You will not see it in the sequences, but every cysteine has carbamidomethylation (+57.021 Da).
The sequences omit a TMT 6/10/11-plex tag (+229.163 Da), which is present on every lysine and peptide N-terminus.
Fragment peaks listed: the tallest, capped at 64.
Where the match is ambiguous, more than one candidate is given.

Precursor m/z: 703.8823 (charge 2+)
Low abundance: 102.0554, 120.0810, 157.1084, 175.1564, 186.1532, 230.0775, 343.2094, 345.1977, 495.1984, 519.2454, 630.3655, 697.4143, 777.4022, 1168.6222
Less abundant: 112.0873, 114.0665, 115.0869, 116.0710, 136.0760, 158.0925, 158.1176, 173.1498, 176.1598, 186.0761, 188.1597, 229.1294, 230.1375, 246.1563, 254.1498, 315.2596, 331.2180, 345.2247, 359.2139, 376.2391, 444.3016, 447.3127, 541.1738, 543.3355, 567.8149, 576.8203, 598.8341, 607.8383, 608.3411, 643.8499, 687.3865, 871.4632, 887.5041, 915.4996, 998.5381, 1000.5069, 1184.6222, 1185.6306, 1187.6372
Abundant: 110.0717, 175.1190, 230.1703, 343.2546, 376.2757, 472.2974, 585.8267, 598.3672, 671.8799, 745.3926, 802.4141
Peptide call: LEASDGIM[Oxidation]VAR
Confidence in the match: secure, 99%
Formula: C56[13C]4H104N15[15N]O20S
Calculated mass: 1405.7438 Da
Share of listed intensity explained: 63%
Bond coverage: 10 of 10
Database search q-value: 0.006
Protein: Pyruvate kinase PKM (Pkm, P52480)
Species: Mus musculus
Measured neutral mass: 1405.750 Da
Stretches of unproven order: none
Ions assigned:
* 102.0554 = Imm-E
* 112.0873 = Imm-R-NH3
* 157.1084 = y1-H2O
* 158.0925 = y1-NH3
* 175.1190 = y1
* 229.1294 = y2-NH3
* 230.1703 = intact tag
* 246.1563 = y2
* 315.2596 = a1
* 343.2546 = b1
* 345.2247 = y3
* 444.3016 = a2
* 472.2974 = b2
* 543.3355 = b3
* 598.3672 = y6-CH4SO
* 630.3655 = b4
* 671.8799 = precursor-CH4SO²⁺
* 745.3926 = b5
* 802.4141 = b6
* 871.4632 = y9-CH4SO
* 887.5041 = a7
* 915.4996 = b7
* 998.5381 = b8-CH4SO
* 1000.5069 = y10-CH4SO

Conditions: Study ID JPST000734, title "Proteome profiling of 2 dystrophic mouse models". The sample is from Mus musculus. The protease used was trypsin. For these measurements the instrument was Q Exactive and fragmentation was done by HCD.